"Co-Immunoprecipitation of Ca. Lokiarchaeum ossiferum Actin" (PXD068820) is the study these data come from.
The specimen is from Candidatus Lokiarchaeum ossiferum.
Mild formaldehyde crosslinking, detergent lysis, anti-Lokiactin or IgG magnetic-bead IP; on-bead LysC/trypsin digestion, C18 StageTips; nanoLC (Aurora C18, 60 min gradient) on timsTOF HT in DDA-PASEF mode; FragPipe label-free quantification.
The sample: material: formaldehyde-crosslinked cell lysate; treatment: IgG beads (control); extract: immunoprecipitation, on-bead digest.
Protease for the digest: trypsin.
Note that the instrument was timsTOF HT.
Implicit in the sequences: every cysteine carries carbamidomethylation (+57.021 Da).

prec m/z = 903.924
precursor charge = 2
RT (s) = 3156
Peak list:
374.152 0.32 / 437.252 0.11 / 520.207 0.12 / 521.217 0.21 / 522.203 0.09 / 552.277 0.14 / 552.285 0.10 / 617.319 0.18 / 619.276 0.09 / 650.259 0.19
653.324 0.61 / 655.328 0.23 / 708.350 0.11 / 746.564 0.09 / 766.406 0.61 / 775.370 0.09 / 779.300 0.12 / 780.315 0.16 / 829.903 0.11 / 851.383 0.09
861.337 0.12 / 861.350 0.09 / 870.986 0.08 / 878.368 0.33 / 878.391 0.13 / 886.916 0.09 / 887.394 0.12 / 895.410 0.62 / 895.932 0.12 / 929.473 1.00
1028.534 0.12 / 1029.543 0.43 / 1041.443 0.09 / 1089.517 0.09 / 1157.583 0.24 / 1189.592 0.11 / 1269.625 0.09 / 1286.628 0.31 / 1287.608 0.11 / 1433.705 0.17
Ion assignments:
mz,ion
437.252,y3 +YVR
552.277,y4 +D
653.324,y5 +T
766.406,y6 +L
929.473,y7 +Y
1028.534,y8 +V
1157.583,y9 +E
1286.628,y10 +E
1433.705,y11 +F
374.152,b3 +MQN
521.217,b4 +F
650.259,b5 +E
779.300,b6 +E
878.368,b7 +V
1041.443,b8 +Y
708.350,y11-18^2
861.350,b7-17
895.410,parent-17^2
520.207,int. NFEE
First choice: MQNFEEVYLTDYVR
Est. probability: 99%
Next best: none
PTMs: none | Calculated monoisotopic mass: 1805.8294 Da | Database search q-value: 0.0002 | Taxon: Candidatus Lokiarchaeum | Neutral mass: 1805.833 Da